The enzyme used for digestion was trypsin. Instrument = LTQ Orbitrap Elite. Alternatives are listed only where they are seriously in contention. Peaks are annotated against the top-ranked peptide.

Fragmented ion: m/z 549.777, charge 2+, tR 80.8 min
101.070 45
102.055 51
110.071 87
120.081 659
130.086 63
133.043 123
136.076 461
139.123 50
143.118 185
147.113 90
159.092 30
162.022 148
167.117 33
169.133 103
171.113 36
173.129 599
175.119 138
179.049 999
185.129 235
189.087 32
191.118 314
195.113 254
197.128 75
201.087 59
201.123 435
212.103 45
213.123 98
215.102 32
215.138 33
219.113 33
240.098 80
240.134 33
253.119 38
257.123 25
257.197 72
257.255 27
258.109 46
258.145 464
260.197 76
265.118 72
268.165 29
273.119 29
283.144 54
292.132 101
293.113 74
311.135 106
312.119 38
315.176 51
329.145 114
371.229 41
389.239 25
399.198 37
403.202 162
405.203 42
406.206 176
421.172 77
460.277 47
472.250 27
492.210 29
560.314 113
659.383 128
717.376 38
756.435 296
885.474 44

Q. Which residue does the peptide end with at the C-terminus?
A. Lysine (K).

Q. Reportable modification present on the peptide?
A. No, there is none to report.

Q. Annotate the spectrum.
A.
mz,ion
147.113,y1
260.197,y2
389.239,y3
460.277,y4
717.376,y6
219.113,b2
130.086,y1-NH3
371.229,y3-H2O
191.118,a2
311.135,internal EQA-H2O
329.145,internal EQA
421.172,internal YEQ
492.210,internal YEQA
101.070,imm(Q)
102.055,imm(E)
120.081,imm(F)
136.076,imm(Y)

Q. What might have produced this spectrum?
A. AFYEQAEIK [99%]

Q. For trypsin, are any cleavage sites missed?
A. Missed cleavages: none.

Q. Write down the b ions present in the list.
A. b2.

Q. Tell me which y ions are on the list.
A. y1, y2, y3, y4 and y6.